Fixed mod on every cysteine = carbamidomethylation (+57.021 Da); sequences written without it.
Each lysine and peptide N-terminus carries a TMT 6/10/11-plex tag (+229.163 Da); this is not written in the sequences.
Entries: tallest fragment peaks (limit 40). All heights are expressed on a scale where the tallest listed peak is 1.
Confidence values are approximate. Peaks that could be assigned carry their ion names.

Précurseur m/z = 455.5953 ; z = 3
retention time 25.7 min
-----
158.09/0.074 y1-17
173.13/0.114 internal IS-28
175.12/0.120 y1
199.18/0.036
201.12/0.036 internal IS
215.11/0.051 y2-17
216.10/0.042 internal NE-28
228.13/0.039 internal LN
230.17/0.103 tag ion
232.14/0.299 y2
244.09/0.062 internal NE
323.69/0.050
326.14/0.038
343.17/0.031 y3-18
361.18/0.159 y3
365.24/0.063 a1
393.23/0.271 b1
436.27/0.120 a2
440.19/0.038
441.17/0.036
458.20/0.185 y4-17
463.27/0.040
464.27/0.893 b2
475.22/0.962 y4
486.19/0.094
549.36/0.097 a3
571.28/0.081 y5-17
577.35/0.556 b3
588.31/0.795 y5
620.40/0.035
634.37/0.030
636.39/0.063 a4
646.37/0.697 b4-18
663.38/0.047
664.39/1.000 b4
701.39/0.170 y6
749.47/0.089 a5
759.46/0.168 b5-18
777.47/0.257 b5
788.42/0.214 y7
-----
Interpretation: YAISLLNEGR (confident, 99%)
Molecular formula: C58[13C]4H102N15[15N]O18 | Calculated monoisotopic mass: 1363.7663 Da | Share of listed intensity explained: 95% | Backbone bonds with an ion: 9 of 9 | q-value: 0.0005 | Neutral mass: 1363.764 Da

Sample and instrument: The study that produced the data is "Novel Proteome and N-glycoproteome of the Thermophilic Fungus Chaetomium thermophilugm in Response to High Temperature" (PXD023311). Sample origin: Thermochaetoides thermophila. Recorded for this sample: strain: CGMCC 3.17990; material: mycelium; medium: CCM medium; time: 3 days growth; temperature: 30, 50 and 55 °C mixed in one TMT set; fraction: 17. Protein cleavage by trypsin. Data were collected with HCD fragmentation on Q Exactive Plus.